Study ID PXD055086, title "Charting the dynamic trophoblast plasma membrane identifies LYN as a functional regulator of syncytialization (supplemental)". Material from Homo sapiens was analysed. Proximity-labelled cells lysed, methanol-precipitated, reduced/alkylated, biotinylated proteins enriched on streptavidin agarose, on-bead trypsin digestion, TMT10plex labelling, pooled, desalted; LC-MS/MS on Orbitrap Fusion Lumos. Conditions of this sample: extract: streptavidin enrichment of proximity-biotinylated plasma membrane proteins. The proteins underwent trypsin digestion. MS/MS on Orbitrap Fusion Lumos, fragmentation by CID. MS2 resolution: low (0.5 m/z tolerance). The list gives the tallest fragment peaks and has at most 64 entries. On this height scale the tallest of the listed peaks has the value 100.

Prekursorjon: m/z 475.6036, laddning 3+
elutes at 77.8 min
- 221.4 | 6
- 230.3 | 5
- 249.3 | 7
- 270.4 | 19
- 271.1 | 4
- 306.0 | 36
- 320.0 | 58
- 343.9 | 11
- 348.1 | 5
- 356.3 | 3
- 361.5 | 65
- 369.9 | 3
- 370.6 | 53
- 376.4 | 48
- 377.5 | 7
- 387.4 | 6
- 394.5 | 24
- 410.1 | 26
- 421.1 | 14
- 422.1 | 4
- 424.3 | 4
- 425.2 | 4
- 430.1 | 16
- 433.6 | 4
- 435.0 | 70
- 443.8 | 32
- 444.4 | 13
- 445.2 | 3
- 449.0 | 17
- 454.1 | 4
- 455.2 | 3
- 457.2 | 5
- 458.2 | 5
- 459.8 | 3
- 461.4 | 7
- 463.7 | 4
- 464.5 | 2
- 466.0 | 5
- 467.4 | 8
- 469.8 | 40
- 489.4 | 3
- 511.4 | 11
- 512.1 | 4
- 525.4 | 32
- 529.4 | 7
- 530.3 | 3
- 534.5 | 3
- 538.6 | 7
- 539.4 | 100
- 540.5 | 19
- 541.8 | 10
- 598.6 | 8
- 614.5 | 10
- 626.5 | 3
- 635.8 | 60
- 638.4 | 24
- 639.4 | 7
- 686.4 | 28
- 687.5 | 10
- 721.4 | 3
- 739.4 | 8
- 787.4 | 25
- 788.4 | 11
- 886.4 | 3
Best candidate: [TMT6plex]-GHDVTFYK[TMT6plex]
Certainty: 98%
Modifications: a TMT 6/10/11-plex tag on the N-terminus and a TMT 6/10/11-plex tag on K8 | Elemental formula: C61[13C]8H103N13[15N]2O17 | Calculated monoisotopic mass: 1423.7865 Da | Precursor mass error: +1.7 ppm | Bonds covered: 5 of 7 | Source protein: V-type immunoglobulin domain-containing suppressor of T-cell activation (VSIR, Q9H7M9) | Measured neutral mass: 1423.789 Da | Residues the ladder does not order: G1-H2, D3-V4
Peak labels:
b3 2+ or y2 2+ 270.4
b4 2+ 320.0
y3 2+ 343.9
b5-H2O 2+ 361.5
b5 2+ 370.6
y1 376.4
y1 iso1 377.5
y4 2+ 394.5
b2 424.3
b6-H2O 2+ or y5-H2O 2+ 435.0
b6 2+ or y5 2+ 443.8
precursor-H2O 3+ 469.8
a3 511.4
b7 2+ 525.4
y2 539.4
y2 iso1 540.5
b4 638.4
b4 iso1 639.4
y3 686.4
y3 iso1 687.5
b5 739.4
y4 787.4
y4 iso1 788.4